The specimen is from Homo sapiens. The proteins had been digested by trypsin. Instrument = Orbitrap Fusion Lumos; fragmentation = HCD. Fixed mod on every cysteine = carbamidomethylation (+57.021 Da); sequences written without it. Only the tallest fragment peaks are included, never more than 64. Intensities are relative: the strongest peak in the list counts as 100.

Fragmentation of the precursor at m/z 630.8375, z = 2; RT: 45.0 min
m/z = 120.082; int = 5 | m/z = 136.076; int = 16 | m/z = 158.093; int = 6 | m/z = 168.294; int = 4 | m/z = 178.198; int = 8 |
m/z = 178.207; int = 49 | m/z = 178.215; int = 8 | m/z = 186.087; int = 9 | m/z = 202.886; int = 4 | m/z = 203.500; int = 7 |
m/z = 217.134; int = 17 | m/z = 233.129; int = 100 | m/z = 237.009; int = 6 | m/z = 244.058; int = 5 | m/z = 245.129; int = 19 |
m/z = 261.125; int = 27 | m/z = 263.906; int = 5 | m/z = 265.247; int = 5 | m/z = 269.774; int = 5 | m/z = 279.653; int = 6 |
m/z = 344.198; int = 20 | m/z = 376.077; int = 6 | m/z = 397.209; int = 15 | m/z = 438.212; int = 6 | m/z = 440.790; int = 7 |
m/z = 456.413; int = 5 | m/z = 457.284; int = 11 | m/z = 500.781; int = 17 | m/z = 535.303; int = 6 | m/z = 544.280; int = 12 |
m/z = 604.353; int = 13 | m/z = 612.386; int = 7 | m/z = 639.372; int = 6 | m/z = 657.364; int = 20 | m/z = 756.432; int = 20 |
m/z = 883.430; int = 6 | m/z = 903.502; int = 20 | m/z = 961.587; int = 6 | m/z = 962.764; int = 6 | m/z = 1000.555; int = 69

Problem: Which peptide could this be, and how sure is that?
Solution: PYPFVLFYSK (99%)

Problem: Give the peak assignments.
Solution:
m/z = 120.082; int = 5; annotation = F immonium | m/z = 136.076; int = 16; annotation = Y immonium | m/z = 158.093; int = 6; annotation = ? | m/z = 168.294; int = 4; annotation = ? | m/z = 178.198; int = 8; annotation = ? |
m/z = 178.207; int = 49; annotation = ? | m/z = 178.215; int = 8; annotation = ? | m/z = 186.087; int = 9; annotation = ? | m/z = 202.886; int = 4; annotation = ? | m/z = 203.500; int = 7; annotation = ? |
m/z = 217.134; int = 17; annotation = int. PF-CO | m/z = 233.129; int = 100; annotation = a2 | m/z = 237.009; int = 6; annotation = ? | m/z = 244.058; int = 5; annotation = ? | m/z = 245.129; int = 19; annotation = int. PF |
m/z = 261.125; int = 27; annotation = b2 | m/z = 263.906; int = 5; annotation = ? | m/z = 265.247; int = 5; annotation = ? | m/z = 269.774; int = 5; annotation = ? | m/z = 279.653; int = 6; annotation = ? |
m/z = 344.198; int = 20; annotation = int. PFV | m/z = 376.077; int = 6; annotation = ? | m/z = 397.209; int = 15; annotation = y3 | m/z = 438.212; int = 6; annotation = ? | m/z = 440.790; int = 7; annotation = ? |
m/z = 456.413; int = 5; annotation = ? | m/z = 457.284; int = 11; annotation = int. PFVL | m/z = 500.781; int = 17; annotation = y8^2 | m/z = 535.303; int = 6; annotation = ? | m/z = 544.280; int = 12; annotation = y4 |
m/z = 604.353; int = 13; annotation = int. PFVLF | m/z = 612.386; int = 7; annotation = ? | m/z = 639.372; int = 6; annotation = ? | m/z = 657.364; int = 20; annotation = y5 | m/z = 756.432; int = 20; annotation = y6 |
m/z = 883.430; int = 6; annotation = ? | m/z = 903.502; int = 20; annotation = y7 | m/z = 961.587; int = 6; annotation = ? | m/z = 962.764; int = 6; annotation = ? | m/z = 1000.555; int = 69; annotation = y8

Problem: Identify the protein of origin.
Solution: Inactive histone-lysine N-methyltransferase 2E (KMT2E, Q8IZD2), residues 378 to 387; number of other genes with the same peptide: 1.